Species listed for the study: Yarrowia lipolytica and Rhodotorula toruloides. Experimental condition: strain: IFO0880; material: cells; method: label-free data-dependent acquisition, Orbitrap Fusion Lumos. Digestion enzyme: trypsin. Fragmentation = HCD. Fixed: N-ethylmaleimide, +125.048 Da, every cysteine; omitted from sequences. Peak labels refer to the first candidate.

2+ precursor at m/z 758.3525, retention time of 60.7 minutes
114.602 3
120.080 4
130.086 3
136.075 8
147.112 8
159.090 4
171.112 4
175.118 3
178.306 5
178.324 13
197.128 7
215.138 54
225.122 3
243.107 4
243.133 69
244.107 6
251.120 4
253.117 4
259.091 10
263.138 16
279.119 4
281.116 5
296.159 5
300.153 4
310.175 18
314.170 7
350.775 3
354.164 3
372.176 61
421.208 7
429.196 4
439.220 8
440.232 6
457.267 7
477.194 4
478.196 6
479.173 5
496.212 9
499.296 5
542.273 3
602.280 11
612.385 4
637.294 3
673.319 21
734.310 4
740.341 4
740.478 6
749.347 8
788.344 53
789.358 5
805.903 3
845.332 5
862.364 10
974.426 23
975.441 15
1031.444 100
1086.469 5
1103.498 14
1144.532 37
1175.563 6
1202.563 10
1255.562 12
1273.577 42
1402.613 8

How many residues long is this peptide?
Peptide length = 12 residues.

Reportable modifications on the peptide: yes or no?
No.

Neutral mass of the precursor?
The neutral mass is 1514.690 Da, from (m/z − 1.00728) × 2.

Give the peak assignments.
mz,ion
147.112,y1 +K
310.175,y2 +Y
439.220,y3 +E
602.280,y4 +Y
673.319,y5 +A
788.344,y6 +D
974.426,y7 +W
1031.444,y8 +G
1144.532,y9 +I
1273.577,y10 +E
637.294,y10²⁺
1402.613,y11 +E
243.133,b2 +IE
372.176,b3 +E
542.273,b5 +IG
130.086,y1-NH3
421.208,y3-H2O
1255.562,y10-H2O
225.122,b2-H2O
354.164,b3-H2O
215.138,a2
749.347,parent-H2O²⁺
171.112,int. IG
244.107,int. GW
259.091,int. EE
300.153,int. EIG
429.196,int. EEIG
479.173,int. DAYE
136.075,Y immonium
159.090,W immonium

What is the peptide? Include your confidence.
IEEIGWDAYEYK [very strong]

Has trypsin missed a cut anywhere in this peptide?
No, none.

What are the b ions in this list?
b2, b3 and b5.